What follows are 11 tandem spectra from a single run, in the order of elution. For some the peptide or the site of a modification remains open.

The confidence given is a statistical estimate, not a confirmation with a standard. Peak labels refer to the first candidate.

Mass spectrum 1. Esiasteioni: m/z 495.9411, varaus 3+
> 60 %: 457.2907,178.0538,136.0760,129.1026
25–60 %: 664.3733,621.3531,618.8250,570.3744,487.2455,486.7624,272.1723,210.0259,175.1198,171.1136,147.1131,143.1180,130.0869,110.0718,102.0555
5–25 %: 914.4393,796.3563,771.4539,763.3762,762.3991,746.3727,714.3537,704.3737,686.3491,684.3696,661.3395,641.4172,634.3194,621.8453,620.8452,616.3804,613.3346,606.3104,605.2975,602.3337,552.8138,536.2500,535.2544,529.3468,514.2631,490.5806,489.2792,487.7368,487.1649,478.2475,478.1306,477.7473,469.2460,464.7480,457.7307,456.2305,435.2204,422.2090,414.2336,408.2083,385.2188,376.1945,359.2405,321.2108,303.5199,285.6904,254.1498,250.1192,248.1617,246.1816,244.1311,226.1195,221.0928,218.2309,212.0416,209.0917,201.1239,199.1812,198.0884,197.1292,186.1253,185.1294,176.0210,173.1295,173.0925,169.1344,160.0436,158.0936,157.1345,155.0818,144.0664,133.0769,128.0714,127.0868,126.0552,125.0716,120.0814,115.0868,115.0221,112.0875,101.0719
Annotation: 175.1198 (y1 +R); 272.1723 (y2 +P); 457.2907 (y4 +GK); 570.3744 (y5 +L); 285.6904 (y5^2); 641.4172 (y6 +A); 321.2108 (y6^2); 620.8452 (y11^2); 414.2336 (y11^3); 244.1311 (b2 +DK); 714.3537 (b6); 422.2090 (b7^2 +E); 914.4393 (b8 +A); 457.7307 (b8^2); 514.2631 (b9^2 +L); 158.0936 (y1-17); 226.1195 (b2-18); 102.0555 (imm. E); 110.0718 (imm. H); 112.0875 (imm. R-17); 136.0760 (imm. Y)
Possible identities:
* DKHGYLEALGKPR selected as M+2 - 98%

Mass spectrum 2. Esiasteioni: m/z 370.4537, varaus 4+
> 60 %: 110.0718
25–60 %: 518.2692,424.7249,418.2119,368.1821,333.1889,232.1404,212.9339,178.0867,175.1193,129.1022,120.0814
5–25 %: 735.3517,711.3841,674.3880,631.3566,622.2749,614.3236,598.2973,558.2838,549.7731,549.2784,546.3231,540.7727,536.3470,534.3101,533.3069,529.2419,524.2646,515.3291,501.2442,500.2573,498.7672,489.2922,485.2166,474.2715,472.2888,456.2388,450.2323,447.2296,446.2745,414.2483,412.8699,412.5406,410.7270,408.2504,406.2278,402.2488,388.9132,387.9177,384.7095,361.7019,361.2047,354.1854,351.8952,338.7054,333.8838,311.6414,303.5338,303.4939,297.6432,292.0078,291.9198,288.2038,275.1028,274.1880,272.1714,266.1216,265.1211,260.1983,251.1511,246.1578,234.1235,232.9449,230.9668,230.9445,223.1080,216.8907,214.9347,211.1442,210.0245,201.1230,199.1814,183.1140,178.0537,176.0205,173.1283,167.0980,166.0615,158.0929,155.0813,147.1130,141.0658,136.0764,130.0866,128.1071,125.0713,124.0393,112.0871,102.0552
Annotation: nothing assigned
Possible identities: none found

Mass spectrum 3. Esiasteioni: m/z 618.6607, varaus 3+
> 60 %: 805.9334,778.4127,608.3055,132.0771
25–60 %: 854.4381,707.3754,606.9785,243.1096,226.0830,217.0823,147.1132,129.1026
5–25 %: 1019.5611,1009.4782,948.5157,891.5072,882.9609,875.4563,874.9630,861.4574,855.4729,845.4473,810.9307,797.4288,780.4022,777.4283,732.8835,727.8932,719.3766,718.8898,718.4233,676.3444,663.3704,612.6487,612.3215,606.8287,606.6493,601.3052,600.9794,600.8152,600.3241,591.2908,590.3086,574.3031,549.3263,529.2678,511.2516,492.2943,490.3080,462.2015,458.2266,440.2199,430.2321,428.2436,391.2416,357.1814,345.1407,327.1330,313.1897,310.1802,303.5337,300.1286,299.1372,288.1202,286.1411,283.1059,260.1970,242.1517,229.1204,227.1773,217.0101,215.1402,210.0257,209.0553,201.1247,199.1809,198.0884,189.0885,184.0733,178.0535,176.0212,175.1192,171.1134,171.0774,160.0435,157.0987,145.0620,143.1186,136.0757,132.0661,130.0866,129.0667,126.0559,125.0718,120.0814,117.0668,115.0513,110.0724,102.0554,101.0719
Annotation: 147.1132 (y1 +K); 260.1970 (y2 +I); 391.2416 (y3 +M); 490.3080 (y4 +V); 310.1802 (y5^2 +E); 718.4233 (y6 +V); 855.4729 (y7 +H); 428.2436 (y7^2); 492.2943 (y8^2 +K); 606.8287 (y10^2 +ND); 663.3704 (y11^2 +I); 727.8932 (y12^2 +E); 777.4283 (y13^2 +V); 805.9334 (y14^2 +G); 243.1096 (b2 +NQ); 300.1286 (b3 +G); 129.1026 (y1-18); 130.0866 (y1-17); 718.8898 (y12-18^2); 719.3766 (y12-17^2); 797.4288 (y14-17^2); 861.4574 (y15-17^2); 226.0830 (b2-17); 283.1059 (b3-17); 612.3215 (parent-18^3); 612.6487 (parent-17^3); 286.1411 (internal GVE); 357.1814 (internal EIN); 101.0719 (imm. Q); 102.0554 (imm. E); 110.0724 (imm. H)
Possible identities:
* NQGVEINDKHVEVMIK selected as M+1 - 99%

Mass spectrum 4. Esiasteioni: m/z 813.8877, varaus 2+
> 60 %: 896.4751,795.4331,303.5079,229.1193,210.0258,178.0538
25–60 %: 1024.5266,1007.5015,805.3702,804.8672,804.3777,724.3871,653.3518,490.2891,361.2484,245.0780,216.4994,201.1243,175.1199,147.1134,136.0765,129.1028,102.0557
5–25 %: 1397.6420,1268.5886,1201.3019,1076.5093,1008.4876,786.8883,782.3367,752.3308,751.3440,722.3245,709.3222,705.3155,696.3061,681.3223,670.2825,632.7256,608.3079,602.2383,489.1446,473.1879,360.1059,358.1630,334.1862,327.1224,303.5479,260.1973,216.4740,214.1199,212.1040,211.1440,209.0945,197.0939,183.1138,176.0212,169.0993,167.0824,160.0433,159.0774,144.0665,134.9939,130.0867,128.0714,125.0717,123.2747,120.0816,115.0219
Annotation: 147.1134 (y1 +K); 260.1973 (y2 +L); 361.2484 (y3 +T); 490.2891 (y4 +E); 653.3518 (y5 +Y); 724.3871 (y6 +A); 795.4331 (y7 +A); 896.4751 (y8 +T); 1024.5266 (y9 +Q); 1268.5886 (y11 +DE); 1397.6420 (y12 +E); 229.1193 (b2 +LD); 358.1630 (b3 +E); 473.1879 (b4 +D); 602.2383 (b5 +E); 129.1028 (y1-18); 130.0867 (y1-17); 1007.5015 (y9-17); 201.1243 (a2); 804.3777 (parent-18^2); 804.8672 (parent-17^2); 245.0780 (internal DE); 360.1059 (internal DED); 489.1446 (internal DEDE); 102.0557 (imm. E); 136.0765 (imm. Y); 805.3702 (parent-17^2 13C)
Possible identities:
* LDEDEQTAAYETLK selected as M+1 - 99%

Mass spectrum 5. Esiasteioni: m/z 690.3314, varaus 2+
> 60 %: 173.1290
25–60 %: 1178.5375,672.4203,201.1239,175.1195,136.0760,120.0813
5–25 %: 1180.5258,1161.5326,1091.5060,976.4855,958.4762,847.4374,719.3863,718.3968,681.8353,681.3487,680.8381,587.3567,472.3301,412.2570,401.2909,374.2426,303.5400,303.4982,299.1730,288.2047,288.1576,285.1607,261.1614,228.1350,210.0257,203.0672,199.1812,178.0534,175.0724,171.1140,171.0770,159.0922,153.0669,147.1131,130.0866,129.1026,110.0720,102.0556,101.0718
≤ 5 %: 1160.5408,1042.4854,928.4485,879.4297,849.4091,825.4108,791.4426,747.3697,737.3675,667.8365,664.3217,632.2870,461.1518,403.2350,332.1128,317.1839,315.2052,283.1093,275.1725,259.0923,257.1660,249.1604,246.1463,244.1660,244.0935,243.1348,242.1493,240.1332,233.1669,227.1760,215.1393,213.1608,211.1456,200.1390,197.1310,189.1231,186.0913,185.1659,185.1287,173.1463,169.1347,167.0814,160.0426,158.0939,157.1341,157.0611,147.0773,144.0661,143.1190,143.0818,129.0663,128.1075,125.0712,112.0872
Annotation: 175.1195 (y1 +R); 288.2047 (y2 +I); 401.2909 (y3 +I); 472.3301 (y4 +A); 587.3567 (y5 +D); 718.3968 (y6 +M); 847.4374 (y7 +E); 976.4855 (y8 +E); 1091.5060 (y9 +D); 1178.5375 (y10 +S); 201.1239 (b2 +SL); 288.1576 (b3 +S); 158.0939 (y1-17); 958.4762 (y8-18); 1160.5408 (y10-18); 1161.5326 (y10-17); 173.1290 (a2); 680.8381 (parent-18^2); 332.1128 (internal SDE); 461.1518 (internal SDEE); 102.0556 (imm. E); 112.0872 (imm. R-17)
Possible identities:
* SLSDEEMDAIIR selected as M+1 - 99%

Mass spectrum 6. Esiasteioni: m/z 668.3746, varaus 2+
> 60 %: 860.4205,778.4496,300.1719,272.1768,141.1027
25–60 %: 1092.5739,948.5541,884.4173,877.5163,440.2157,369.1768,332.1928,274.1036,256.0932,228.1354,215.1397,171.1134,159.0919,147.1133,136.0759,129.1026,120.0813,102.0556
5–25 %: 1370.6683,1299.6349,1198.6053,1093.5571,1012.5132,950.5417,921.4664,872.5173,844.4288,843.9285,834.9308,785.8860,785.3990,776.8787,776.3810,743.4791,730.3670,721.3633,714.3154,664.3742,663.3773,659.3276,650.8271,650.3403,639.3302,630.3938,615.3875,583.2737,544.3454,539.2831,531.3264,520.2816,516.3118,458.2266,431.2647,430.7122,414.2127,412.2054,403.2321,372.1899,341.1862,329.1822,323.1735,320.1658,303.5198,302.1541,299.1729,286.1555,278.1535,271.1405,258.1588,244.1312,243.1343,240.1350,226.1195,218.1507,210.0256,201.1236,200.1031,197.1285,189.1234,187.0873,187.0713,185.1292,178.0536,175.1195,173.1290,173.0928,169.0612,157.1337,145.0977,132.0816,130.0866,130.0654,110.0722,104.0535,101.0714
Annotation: 147.1133 (y1 +K); 332.1928 (y3 +GQ); 431.2647 (y4 +V); 544.3454 (y5 +I); 615.3875 (y6 +A); 778.4496 (y7 +Y); 877.5163 (y8 +V); 948.5541 (y9 +A); 531.3264 (y10^2 +L); 187.0713 (b2 +EG); 274.1036 (b3 +S); 458.2266 (b5 +LA); 129.1026 (y1-18); 130.0866 (y1-17); 169.0612 (b2-18); 256.0932 (b3-18); 369.1768 (b4-18); 440.2157 (b5-18); 539.2831 (b6-18); 102.0556 (a1); 329.1822 (internal GSLA); 101.0714 (imm. Q); 136.0759 (imm. Y)
Possible identities:
* EGSLAVYAIVGQK selected as M+1 - 99%

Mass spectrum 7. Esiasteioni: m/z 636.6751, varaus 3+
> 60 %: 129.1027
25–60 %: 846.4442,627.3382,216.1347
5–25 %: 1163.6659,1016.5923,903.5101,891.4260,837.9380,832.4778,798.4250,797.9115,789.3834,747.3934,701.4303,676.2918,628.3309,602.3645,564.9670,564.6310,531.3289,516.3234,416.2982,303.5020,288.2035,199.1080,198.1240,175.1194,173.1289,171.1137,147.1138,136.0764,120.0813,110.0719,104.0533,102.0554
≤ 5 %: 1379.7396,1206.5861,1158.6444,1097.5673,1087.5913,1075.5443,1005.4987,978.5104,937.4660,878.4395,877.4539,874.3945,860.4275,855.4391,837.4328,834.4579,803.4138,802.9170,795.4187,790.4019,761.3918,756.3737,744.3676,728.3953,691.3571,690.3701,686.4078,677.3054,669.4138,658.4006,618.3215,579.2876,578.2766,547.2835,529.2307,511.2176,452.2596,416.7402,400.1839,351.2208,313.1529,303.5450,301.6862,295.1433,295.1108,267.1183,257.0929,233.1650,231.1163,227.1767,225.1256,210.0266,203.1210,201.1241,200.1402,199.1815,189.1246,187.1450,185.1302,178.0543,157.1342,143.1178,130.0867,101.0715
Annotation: 175.1194 (y1 +R); 288.2035 (y2 +L); 416.2982 (y3 +K); 531.3289 (y4 +D); 602.3645 (y5 +A); 301.6862 (y5^2); 701.4303 (y6 +V); 351.2208 (y6^2); 832.4778 (y7 +M); 416.7402 (y7^2); 903.5101 (y8 +A); 452.2596 (y8^2); 1016.5923 (y9 +I); 1163.6659 (y10 +F); 1379.7396 (y12 +SE); 690.3701 (y12^2); 747.3934 (y13^2 +N); 797.9115 (y14^2 +T); 846.4442 (y15^2 +P); 564.6310 (y15^3); 216.1347 (b2 +SK); 891.4260 (b8); 1075.5443 (b10 +IA); 1206.5861 (b11 +M); 200.1402 (y3-17^2); 837.4328 (y15-18^2); 837.9380 (y15-17^2); 198.1240 (b2-18); 199.1080 (b2-17); 874.3945 (b8-17); 143.1178 (internal VA-28); 157.1342 (internal IA-28); 171.1137 (internal VA); 185.1302 (internal IA); 203.1210 (internal MV-28); 231.1163 (internal MV); 295.1433 (internal PTN-18); 313.1529 (internal PTN); 400.1839 (internal PTNS); 676.2918 (internal PTNSEF); 102.0554 (imm. E); 104.0533 (imm. M); 120.0813 (imm. F); 564.9670 (y15^3 13C)
Possible identities:
* SKPTNSEFIAMVADKLR selected as M+1 - 99%

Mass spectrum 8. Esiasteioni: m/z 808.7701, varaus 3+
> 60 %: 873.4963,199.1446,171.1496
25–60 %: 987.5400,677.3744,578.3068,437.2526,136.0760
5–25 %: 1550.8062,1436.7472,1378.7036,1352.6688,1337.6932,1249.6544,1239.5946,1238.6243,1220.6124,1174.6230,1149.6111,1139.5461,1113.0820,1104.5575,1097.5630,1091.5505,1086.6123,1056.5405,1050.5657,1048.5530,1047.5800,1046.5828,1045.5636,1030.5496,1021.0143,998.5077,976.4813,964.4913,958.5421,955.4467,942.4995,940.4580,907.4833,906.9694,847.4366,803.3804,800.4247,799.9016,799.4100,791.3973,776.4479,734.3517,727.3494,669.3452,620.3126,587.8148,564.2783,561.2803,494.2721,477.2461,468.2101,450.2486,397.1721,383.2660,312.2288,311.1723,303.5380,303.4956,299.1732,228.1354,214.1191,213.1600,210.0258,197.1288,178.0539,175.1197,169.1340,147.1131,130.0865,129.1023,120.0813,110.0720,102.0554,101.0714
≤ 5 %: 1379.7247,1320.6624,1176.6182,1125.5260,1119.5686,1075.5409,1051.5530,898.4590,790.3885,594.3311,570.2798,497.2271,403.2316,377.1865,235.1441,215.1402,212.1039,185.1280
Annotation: 175.1197 (y1 +R); 450.2486 (y4 +GFA); 578.3068 (y5 +Q); 677.3744 (y6 +V); 776.4479 (y7 +V); 873.4963 (y8 +P); 437.2526 (y8^2); 987.5400 (y9 +N); 494.2721 (y9^2); 1086.6123 (y10 +V); 1249.6544 (y11 +Y); 1378.7036 (y12 +E); 906.9694 (y16^2); 1021.0143 (y18^2 +NN); 1056.5405 (y19^2 +A); 1113.0820 (y20^2 +L); 199.1446 (b2 +VV); 312.2288 (b3 +L); 383.2660 (b4 +A); 1045.5636 (b10); 1174.6230 (b11 +E); 587.8148 (b11^2); 1337.6932 (b12 +Y); 669.3452 (b12^2); 1436.7472 (b13 +V); 1550.8062 (b14 +N); 561.2803 (y5-17); 898.4590 (y16-17^2); 1104.5575 (y20-17^2); 594.3311 (b6-17); 1320.6624 (b12-17); 171.1496 (a2); 169.1340 (internal PV-28); 185.1280 (internal LA); 197.1288 (internal PV); 212.1039 (internal NP); 213.1600 (internal VL); 214.1191 (internal VN); 228.1354 (internal VQ); 299.1732 (internal LAN); 311.1723 (internal VNP); 564.2783 (internal PSHLE); 101.0714 (imm. Q); 102.0554 (imm. E); 110.0720 (imm. H); 120.0813 (imm. F); 136.0760 (imm. Y)
Possible identities:
* VVLANNPSHLEYVNPVVQGFAR selected as M+1 - 99%

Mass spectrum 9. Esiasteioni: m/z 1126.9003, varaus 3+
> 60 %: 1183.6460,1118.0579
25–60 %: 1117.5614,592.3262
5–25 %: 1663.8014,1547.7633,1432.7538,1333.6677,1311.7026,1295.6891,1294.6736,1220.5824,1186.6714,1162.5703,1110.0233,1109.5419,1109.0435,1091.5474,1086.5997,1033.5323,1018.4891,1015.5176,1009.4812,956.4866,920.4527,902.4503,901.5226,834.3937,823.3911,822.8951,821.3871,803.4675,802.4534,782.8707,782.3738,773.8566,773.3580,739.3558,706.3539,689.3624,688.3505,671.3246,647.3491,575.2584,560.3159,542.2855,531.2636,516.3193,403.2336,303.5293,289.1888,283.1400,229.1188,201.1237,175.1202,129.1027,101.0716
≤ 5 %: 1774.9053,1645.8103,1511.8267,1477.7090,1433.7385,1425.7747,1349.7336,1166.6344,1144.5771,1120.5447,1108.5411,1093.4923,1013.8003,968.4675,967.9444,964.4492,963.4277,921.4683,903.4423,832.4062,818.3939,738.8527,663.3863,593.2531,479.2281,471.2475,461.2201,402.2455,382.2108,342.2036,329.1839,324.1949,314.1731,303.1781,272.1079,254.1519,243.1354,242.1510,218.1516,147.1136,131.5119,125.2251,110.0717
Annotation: 175.1202 (y1 +R); 303.1781 (y2 +Q); 402.2455 (y3 +V); 560.3159 (y5 +GT); 689.3624 (y6 +E); 802.4534 (y7 +L); 901.5226 (y8 +V); 1086.5997 (y10 +GQ); 1183.6460 (y11 +P); 592.3262 (y11^2); 1311.7026 (y12 +Q); 1511.8267 (y14 +SL); 229.1188 (b2 +EV); 342.2036 (b3 +L); 471.2475 (b4 +E); 542.2855 (b5 +A); 671.3246 (b6 +E); 834.3937 (b7 +Y); 963.4277 (b8 +E); 1166.6344 (y11-17); 1294.6736 (y12-17); 647.3491 (y12-18^2); 324.1949 (b3-18); 967.9444 (b17-17^2); 201.1237 (a2); 283.1400 (internal QPG); 314.1731 (internal LEA); 329.1839 (internal SLQ); 382.2108 (internal PGQV); 101.0716 (imm. Q)
Possible identities:
* EVLEAEYEAQKQSVMESLQPGQVLEGTVQR selected as M+3 - 70%
* EVLEAEYEAQKQ[Deamidated]SVMESLQPGQVLEGTVQR selected as M+2 - 15%
* EVLEAEYEAQ[Deamidated]KQSVMESLQPGQVLEGTVQR selected as M+2 - 10%

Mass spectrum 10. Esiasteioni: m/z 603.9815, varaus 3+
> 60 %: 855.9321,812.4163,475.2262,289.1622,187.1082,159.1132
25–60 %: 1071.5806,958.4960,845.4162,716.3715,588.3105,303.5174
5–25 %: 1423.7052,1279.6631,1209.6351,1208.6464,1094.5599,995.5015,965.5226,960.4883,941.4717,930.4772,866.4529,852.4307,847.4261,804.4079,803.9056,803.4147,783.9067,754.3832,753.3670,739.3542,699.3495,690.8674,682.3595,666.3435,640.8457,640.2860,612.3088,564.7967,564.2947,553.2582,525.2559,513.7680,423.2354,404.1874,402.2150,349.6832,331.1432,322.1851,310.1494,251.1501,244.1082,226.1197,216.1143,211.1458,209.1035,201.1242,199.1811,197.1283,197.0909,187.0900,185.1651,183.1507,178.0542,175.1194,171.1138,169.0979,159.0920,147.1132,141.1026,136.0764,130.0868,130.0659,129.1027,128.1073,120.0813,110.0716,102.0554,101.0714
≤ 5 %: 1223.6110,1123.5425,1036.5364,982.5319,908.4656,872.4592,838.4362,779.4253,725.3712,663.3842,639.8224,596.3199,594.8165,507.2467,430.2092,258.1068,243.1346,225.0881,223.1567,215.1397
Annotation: nothing assigned
Possible identities: not identified

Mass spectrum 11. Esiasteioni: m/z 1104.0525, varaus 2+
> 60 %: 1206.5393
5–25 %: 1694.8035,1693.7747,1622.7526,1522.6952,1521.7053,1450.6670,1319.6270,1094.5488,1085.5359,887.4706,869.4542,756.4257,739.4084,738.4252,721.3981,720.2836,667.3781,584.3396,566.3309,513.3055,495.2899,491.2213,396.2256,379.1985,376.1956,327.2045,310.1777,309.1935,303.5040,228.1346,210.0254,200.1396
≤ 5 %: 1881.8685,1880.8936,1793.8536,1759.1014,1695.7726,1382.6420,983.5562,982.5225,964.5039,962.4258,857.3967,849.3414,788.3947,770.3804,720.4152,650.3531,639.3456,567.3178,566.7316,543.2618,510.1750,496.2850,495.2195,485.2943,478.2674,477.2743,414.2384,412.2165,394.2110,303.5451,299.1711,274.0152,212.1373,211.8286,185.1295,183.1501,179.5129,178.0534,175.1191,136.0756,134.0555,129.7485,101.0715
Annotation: 175.1191 (y1 +R); 376.1956 (y3 +SN); 491.2213 (y4 +D); 720.2836 (y6 +ND); 849.3414 (y7 +E); 962.4258 (y8 +L); 1206.5393 (y10 +PF); 1319.6270 (y11 +I); 1450.6670 (y12 +M); 1521.7053 (y13 +A); 1622.7526 (y14 +T); 1693.7747 (y15 +A); 228.1346 (b2 +QV); 327.2045 (b3 +V); 414.2384 (b4 +S); 513.3055 (b5 +V); 584.3396 (b6 +A); 756.4257 (b8 +TA); 887.4706 (b9 +M); 309.1935 (b3-18); 310.1777 (b3-17); 396.2256 (b4-18); 495.2899 (b5-18); 496.2850 (b5-17); 566.3309 (b6-18); 567.3178 (b6-17); 667.3781 (b7-18); 738.4252 (b8-18); 739.4084 (b8-17); 869.4542 (b9-18); 101.0715 (a1); 200.1396 (a2); 1094.5488 (parent-18^2)
Possible identities:
* QVVSVATAMIPFLENDDSNR selected as M+1 - 99%

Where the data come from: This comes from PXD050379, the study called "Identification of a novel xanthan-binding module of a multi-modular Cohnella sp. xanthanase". Organism: Cohnella sp. The peptides result from digestion with trypsin. Tandem mass spectra were obtained on Q Exactive HF by means of HCD fragmentation.